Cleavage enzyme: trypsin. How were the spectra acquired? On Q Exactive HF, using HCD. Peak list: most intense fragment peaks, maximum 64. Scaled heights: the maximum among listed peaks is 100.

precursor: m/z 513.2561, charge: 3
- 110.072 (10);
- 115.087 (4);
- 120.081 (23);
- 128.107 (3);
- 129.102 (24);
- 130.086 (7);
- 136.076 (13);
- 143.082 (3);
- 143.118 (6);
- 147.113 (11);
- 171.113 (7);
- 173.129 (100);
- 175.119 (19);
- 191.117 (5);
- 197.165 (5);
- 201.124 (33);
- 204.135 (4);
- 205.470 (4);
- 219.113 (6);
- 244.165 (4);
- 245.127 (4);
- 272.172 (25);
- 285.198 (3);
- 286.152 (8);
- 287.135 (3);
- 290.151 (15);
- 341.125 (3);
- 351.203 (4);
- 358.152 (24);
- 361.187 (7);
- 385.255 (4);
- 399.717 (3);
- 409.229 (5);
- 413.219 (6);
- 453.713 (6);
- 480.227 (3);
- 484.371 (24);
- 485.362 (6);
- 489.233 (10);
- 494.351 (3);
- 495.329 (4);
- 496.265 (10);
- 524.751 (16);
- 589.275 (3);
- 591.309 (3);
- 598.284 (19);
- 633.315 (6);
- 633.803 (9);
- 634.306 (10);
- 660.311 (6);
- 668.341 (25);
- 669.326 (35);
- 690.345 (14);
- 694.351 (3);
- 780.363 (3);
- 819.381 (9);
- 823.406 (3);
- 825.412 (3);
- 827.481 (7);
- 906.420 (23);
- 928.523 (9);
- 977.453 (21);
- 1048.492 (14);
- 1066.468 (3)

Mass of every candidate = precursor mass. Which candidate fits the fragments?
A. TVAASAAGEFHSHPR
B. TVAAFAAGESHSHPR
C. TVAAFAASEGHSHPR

Final answer: C, TVAAFAASEGHSHPR.

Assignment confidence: 99%
Peak annotations:
m/z 175.119: y1
m/z 272.172: y2
m/z 409.229: y3
m/z 496.265: y4
m/z 633.315: y5
m/z 690.345: y6
m/z 819.381: y7
m/z 906.420: y8
m/z 453.713: y8(2+)
m/z 977.453: y9
m/z 489.233: y9(2+)
m/z 1048.492: y10
m/z 524.751: y10(2+)
m/z 598.284: y11(2+)
m/z 669.326: y13(2+)
m/z 201.124: b2
m/z 633.803: b13(2+)
m/z 480.227: y9-18(2+)
m/z 589.275: y11-18(2+)
m/z 660.311: y13-18(2+)
m/z 173.129: a2
m/z 244.165: a3
m/z 115.087: int. AA-28
m/z 143.082: int. AA
m/z 143.118: int. VA-28
m/z 171.113: int. VA
m/z 191.117: int. AF-28
m/z 219.113: int. AF
m/z 290.151: int. AAF
m/z 361.187: int. AAFA
m/z 110.072: immonium H
m/z 120.081: immonium F
m/z 634.306: b13(2+) iso1